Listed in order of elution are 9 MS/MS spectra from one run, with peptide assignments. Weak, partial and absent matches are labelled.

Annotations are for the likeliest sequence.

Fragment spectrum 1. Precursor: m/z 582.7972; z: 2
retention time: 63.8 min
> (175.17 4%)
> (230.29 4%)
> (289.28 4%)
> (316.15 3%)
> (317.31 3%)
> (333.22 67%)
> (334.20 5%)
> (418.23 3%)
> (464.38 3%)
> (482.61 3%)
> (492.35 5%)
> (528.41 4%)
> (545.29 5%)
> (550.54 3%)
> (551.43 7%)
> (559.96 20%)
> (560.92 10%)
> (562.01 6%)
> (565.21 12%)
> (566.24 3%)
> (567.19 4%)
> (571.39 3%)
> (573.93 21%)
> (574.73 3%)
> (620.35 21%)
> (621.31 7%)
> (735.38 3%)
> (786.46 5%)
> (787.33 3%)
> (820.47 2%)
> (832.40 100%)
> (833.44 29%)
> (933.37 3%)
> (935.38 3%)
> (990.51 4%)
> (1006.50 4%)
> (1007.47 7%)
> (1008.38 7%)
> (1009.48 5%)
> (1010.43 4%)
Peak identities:
- 175.17: y1
- 316.15: y3-NH3
- 317.31: a1
- 333.22: y3
- 464.38: a2
- 492.35: b2
- 545.29: y5
- 573.93: precursor-H2O^2
- 620.35: b3
- 621.31: b3 isotope
- 820.47: y7
- 832.40: b5
- 833.44: b5 isotope
- 933.37: b6
- 990.51: b7
Shortlist: {"(+229.16)-S(+27.99)FQPDTGR": "highly likely, 85%", "other": "less likely, 15%"}
PTMs: a TMT 6/10/11-plex tag on the N-terminus and formylation on S1
Bonds covered: 6 of 7
Source protein: Pyruvate carboxylase, mitochondrial (PC, P11498)
Neutral mass: 1163.580 Da
Order not fixed by the main ion series: P4-D5

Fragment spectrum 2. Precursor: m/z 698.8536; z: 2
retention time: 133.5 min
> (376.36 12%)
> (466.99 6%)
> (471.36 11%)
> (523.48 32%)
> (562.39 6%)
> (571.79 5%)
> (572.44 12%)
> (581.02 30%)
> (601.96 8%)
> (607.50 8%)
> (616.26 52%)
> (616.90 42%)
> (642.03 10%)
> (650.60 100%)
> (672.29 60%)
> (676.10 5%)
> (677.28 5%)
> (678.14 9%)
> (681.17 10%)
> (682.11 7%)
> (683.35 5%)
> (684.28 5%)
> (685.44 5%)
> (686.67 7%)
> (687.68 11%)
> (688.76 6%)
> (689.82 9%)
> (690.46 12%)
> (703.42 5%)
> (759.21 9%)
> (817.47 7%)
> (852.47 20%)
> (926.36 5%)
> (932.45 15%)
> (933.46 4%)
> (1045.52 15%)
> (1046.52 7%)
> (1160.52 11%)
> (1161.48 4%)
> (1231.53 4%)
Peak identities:
- 471.36: b3
- 572.44: b4
- 677.28: y6-NH3
- 689.82: precursor-H2O^2
- 703.42: b5
- 817.47: b6
- 926.36: y8
- 932.45: b7
- 933.46: b7 isotope
- 1045.52: b8
- 1046.52: b8 isotope
- 1160.52: b9
- 1161.48: b9 isotope
- 1231.53: b10
Shortlist: {"(+229.16)-AGLTMNDIDAF": "almost certain, 99%"}
PTMs: a TMT 6/10/11-plex tag on the N-terminus
Bonds covered: 8 of 10
Source protein: Trifunctional enzyme subunit beta, mitochondrial (HADHB, P55084)
Neutral mass: 1395.693 Da
Order not fixed by the main ion series: A1-L3

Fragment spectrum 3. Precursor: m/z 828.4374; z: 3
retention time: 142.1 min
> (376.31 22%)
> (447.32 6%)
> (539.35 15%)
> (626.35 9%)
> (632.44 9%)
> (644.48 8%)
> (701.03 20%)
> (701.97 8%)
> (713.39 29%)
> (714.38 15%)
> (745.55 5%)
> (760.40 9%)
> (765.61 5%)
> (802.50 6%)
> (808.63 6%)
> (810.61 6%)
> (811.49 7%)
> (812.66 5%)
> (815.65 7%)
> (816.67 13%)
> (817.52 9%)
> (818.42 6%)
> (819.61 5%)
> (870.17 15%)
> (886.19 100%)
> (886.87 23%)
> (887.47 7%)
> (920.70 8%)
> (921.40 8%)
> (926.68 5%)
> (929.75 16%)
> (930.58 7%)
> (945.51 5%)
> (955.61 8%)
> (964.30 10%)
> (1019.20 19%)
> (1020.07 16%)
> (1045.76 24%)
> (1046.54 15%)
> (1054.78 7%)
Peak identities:
- 376.31: y1
- 539.35: y2
- 626.35: y3
- 644.48: b9^2
- 701.03: b10^2
- 713.39: y4
- 714.38: y4 isotope
- 765.61: b11^2
- 886.19: b13^2
- 920.70: b14-H2O^2
- 929.75: b14^2
- 1045.76: b16-H2O^2
Shortlist: {"(+229.16)-ELTT(+27.99)EIDNNIEQISSYK(+229.16)": "less likely, 20%", "(+229.16)-ELT(+27.99)TEIDNNIEQISSYK(+229.16)": "less likely, 15%", "other": "more likely than not, 65%"}
The fragments leave the site open.
Neutral mass: 2482.290 Da

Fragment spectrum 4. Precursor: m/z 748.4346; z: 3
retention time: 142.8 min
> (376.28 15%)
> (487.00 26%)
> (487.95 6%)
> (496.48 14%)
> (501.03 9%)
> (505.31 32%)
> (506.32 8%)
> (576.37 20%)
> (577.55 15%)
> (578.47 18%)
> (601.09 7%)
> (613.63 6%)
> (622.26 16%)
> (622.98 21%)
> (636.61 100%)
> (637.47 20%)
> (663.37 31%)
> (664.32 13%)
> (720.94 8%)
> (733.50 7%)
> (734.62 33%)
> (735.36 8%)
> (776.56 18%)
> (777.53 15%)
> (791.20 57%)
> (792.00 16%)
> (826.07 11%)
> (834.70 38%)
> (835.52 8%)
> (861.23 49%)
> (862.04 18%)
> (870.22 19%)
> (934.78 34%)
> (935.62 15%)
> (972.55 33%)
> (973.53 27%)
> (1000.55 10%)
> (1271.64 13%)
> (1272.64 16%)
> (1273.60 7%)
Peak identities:
- 376.28: y1
- 487.00: y7^2
- 505.31: y2
- 506.32: y2 isotope
- 576.37: y3
- 601.09: b8^2
- 636.61: b9^2
- 663.37: y4
- 664.32: y4 isotope
- 734.62: b11^2
- 776.56: y5
- 791.20: b12^2
- 834.70: b13^2
- 861.23: b14-H2O^2
- 870.22: b14^2
- 934.78: b15^2
- 972.55: y7
- 1271.64: b9
Shortlist: {"(+229.16)-IHFPLAT(+27.99)YAPVISAEK(+229.16)": "less likely, 35%", "other": "more likely than not, 65%"}
Neutral mass: 2242.282 Da

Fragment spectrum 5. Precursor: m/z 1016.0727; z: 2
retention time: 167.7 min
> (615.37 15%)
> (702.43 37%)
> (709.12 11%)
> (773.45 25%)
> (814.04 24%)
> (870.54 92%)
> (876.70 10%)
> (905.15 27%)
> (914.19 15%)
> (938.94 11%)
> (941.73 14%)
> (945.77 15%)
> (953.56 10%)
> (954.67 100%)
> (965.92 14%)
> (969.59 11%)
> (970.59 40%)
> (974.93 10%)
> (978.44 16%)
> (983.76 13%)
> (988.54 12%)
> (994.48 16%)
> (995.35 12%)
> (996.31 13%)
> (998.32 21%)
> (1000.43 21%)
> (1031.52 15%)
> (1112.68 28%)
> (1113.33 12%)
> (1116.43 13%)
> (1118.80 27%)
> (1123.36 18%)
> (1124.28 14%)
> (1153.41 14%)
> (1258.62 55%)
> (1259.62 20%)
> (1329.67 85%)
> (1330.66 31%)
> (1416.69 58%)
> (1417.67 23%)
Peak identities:
- 615.37: y6
- 702.43: y7
- 773.45: y8
- 1000.43: y10
- 1031.52: b7
- 1258.62: b9
- 1259.62: b9 isotope
- 1329.67: b10
- 1330.66: b10 isotope
- 1416.69: b11
- 1417.67: b11 isotope
Shortlist: {"(+229.16)-LNVTSTWNLASPLLSVS": "highly likely, 90%"}
PTMs: a TMT 6/10/11-plex tag on the N-terminus
Bonds covered: 4 of 16
Source protein: Propionyl-CoA carboxylase alpha chain, mitochondrial (PCCA, P05165)
Neutral mass: 2030.131 Da
Order not fixed by the main ion series: L1-W7, N8-L9, P12-S17

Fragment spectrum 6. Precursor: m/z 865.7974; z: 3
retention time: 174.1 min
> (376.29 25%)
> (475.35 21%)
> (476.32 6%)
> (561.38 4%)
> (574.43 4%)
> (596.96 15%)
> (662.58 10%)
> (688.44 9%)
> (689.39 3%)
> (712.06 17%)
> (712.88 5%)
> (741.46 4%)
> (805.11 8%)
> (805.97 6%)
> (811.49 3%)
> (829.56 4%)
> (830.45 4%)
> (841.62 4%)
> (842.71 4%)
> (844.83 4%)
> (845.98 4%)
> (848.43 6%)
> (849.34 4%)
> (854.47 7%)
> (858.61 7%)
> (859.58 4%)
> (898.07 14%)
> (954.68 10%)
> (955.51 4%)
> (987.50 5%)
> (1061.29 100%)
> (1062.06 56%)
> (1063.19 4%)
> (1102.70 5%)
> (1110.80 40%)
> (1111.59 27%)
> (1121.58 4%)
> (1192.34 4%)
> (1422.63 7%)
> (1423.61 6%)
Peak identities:
- 376.29: y1
- 475.35: y2
- 476.32: y2 isotope
- 574.43: y3
- 596.96: b9^2
- 662.58: b10^2
- 688.44: y4
- 689.39: y4 isotope
- 712.06: b11^2
- 805.11: b12^2
- 841.62: y6-NH3
- 858.61: y6
- 859.58: y6 isotope
- 898.07: b14^2
- 954.68: b15^2
- 987.50: y7
- 1061.29: b17^2
- 1110.80: b18^2
- 1121.58: b8
- 1422.63: b11
- 1423.61: b11 isotope
Shortlist: {"(+229.16)-YM(+15.99)NS(+27.99)GPVVAMVWEGLNVVK(+229.16)": "less likely, 30%", "other": "more likely than not, 70%"}
Neutral mass: 2594.370 Da

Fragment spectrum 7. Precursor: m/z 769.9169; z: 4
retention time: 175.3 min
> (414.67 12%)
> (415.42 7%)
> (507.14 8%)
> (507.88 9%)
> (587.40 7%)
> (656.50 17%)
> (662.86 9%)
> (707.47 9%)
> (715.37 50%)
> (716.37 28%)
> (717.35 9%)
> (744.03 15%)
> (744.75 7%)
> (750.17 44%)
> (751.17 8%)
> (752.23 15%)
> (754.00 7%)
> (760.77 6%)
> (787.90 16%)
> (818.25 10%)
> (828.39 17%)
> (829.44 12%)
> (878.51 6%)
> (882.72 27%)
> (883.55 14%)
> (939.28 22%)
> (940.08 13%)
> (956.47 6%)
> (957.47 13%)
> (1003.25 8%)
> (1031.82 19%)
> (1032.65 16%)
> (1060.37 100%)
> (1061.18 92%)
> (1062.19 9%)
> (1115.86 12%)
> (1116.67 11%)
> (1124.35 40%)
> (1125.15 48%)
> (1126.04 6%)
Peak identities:
- 587.40: b3
- 656.50: b10^2
- 715.37: y6 or b4
- 750.17: y20^3
- 818.25: y14^2
- 828.39: b5
- 882.72: y15^2 or b14-H2O^2
- 939.28: y16^2 or b15-H2O^2
- 956.47: b6
- 1003.25: y17^2 or b16-H2O^2
- 1031.82: y18^2
- 1060.37: y19^2
- 1124.35: y20^2
Shortlist: {"(+229.16)-LEDQLQGGQLEEVILQAEHELNLAR selected as M+2": "more likely than not, 70%", "(+229.16)-LEDQLQGGQLEEVILQAEHELN(+0.98)LAR selected as M+1": "less likely, 15%"}
A deamidated peptide is hard to tell from a heavier isotope of the unmodified one.
Source protein: NADH dehydrogenase [ubiquinone] 1 alpha subcomplex subunit 5 (NDUFA5, Q16718)
Neutral mass: 3075.638 Da (M+2 peak)

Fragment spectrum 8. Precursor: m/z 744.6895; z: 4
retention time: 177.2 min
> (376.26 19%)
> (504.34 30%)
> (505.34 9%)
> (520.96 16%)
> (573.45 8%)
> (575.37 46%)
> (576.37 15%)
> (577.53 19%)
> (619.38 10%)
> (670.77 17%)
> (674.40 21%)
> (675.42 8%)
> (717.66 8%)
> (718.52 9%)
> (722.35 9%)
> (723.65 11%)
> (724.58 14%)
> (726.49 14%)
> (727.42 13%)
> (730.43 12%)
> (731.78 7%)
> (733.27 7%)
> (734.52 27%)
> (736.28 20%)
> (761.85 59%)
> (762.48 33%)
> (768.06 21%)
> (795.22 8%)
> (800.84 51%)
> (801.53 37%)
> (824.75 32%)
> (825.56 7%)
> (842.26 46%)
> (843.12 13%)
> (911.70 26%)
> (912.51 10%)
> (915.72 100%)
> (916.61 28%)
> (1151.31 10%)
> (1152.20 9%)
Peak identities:
- 376.26: y1
- 504.34: y2
- 505.34: y2 isotope
- 520.96: b7^2
- 573.45: y8^2 or a3
- 575.37: y3
- 576.37: y3 isotope
- 577.53: b8^2
- 674.40: y4
- 675.42: y4 isotope
- 842.26: b11^2
- 911.70: y12^2
- 915.72: b12^2
- 1151.31: b16^2
Shortlist: {"(+229.16)-LEEVVQILGDK(+229.16)FPC(+57.02)TLVAQK(+229.16) selected as M+1": "highly likely, 90%"}
PTMs: a TMT 6/10/11-plex tag on the N-terminus, a TMT 6/10/11-plex tag on K11, carbamidomethylation on C14 and a TMT 6/10/11-plex tag on K20
Bonds covered: 8 of 19
Source protein: Inosine triphosphate pyrophosphatase (ITPA, Q9BY32)
Neutral mass: 2974.729 Da (M+1 peak)
Order not fixed by the main ion series: L1-I7, G9-K11, P13-L16

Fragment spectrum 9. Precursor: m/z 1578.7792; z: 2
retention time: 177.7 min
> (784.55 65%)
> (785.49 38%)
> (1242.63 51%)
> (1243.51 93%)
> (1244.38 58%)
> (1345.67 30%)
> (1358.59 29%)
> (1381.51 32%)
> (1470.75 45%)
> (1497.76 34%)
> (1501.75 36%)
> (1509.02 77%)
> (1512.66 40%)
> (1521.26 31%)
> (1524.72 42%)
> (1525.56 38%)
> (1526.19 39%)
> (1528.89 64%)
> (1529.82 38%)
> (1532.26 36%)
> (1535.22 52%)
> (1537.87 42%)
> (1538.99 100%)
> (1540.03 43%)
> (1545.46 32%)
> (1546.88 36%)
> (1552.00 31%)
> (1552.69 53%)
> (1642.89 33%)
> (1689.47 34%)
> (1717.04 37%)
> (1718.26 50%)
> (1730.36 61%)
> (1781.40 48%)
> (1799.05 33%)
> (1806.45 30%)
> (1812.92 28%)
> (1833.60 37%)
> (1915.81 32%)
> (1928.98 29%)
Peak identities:
- 784.55: b5
- 785.49: b5 isotope
- 1242.63: y11
- 1470.75: y13
- 1799.05: b14
Shortlist: {"(+229.16)-QVVIDGETC(+57.02)LLDILDTAGQEEYSAMR selected as M+1": "about even, 60%", "other": "about even, 40%"}
Neutral mass: 3155.544 Da (M+1 peak)

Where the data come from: Origin (species): Homo sapiens. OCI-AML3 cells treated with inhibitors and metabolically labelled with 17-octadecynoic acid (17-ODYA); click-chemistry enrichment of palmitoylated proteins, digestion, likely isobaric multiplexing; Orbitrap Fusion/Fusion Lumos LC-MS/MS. Sample conditions: strain: OCI-AML3; material: cells. Proteins were cut into peptides with trypsin. Precursor fragmentation: CID. Low-resolution MS/MS; allow 0.5 m/z on fragment masses.